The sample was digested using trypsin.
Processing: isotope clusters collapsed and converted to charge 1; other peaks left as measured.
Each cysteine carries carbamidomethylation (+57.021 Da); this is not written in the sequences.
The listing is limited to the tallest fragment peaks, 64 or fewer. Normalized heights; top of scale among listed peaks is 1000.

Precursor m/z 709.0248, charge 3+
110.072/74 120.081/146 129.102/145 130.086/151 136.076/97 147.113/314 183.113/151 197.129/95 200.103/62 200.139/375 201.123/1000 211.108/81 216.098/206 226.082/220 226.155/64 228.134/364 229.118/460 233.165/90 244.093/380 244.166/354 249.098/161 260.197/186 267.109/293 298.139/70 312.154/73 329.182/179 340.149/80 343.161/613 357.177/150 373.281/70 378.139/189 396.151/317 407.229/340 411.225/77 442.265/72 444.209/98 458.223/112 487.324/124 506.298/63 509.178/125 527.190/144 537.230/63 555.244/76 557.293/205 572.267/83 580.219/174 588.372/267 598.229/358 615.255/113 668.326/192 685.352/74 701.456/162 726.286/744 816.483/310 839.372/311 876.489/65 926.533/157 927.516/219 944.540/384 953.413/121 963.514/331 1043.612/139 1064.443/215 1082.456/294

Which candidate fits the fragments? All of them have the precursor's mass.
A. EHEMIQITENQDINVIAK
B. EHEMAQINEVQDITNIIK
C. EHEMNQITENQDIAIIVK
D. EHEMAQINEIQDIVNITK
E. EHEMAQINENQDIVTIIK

Best fit: B
b and y ions matched in the spectrum: 4 for A, 18 for B, 4 for C, 10 for D and 12 for E.

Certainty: 99%
Ions assigned: y1 +K 147.113; y2 +I 260.197; y3 +I 373.281; y4 +N 487.324; y4²⁺ 244.166; y5 +T 588.372; y6 +I 701.456; y7 +D 816.483; y8 +Q 944.540; y9 +V 1043.612; b2 +EH 267.109; b3 +E 396.151; b4 +M 527.190; b5 +A 598.229; b6 +Q 726.286; b7 +I 839.372; b8 +N 953.413; b9 +E 1082.456; y1-H2O 129.102; y1-NH3 130.086; y8-H2O 926.533; y8-NH3 927.516; b2-H2O 249.098; b3-H2O 378.139; b4-H2O 509.178; b5-H2O 580.219; b9-H2O 1064.443; internal AQ 200.103; internal IN-CO 200.139; internal EV-CO 201.123; internal EV-H2O 211.108; internal TN 216.098; internal NE-H2O 226.082; internal IN 228.134; internal EV 229.118; internal NE 244.093; internal ITN 329.182; internal NEV 343.161; internal INE 357.177; internal ITNI 442.265; internal DITN 444.209; internal QDIT 458.223; immonium H 110.072